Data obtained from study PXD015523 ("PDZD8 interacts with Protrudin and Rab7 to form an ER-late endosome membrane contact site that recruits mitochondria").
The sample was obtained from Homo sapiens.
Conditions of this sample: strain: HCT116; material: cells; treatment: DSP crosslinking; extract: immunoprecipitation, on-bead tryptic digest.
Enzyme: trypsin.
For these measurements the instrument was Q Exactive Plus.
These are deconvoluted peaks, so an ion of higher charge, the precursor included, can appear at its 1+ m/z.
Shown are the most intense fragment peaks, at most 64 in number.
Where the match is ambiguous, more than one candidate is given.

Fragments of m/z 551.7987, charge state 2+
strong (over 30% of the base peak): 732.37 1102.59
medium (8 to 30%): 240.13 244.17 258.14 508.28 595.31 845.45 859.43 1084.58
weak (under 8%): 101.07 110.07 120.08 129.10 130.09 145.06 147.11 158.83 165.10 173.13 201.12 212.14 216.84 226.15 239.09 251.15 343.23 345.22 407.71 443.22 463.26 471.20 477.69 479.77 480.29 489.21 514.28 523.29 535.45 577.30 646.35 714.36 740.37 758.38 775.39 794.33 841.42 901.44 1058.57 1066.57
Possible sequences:
- GSLLHSYTPK (confidence 99%)
Chemical formula: C50H79N13O15; Monoisotopic mass: 1101.5819 Da; Explained intensity: 75%; From protein: Trafficking kinesin-binding protein 1 (TRAK1, Q9UPV9); Residues: 765-774; Organism: Homo sapiens; Observed mass: 1101.583 Da; Residues whose order the peaks leave open: S6-Y7
Ion assignments: 110.07 = imm. H, 129.10 = y1-H2O, 130.09 = y1-NH3, 145.06 = b2, 147.11 = y1, 173.13 = internal SL-CO, 201.12 = internal SL, 226.15 = y2-H2O, 240.13 = b3-H2O, 244.17 = y2, 251.15 = internal LH, 258.14 = b3, 479.77 = y8^2, 489.21 = internal HSYT, 508.28 = b5, 514.28 = y9-H2O^2, 523.29 = y9^2, 577.30 = b6-H2O, 714.36 = y6-H2O, 732.37 = y6, 740.37 = b7-H2O, 758.38 = b7, 841.42 = b8-H2O, 845.45 = y7, 859.43 = b8, 1102.59 = prec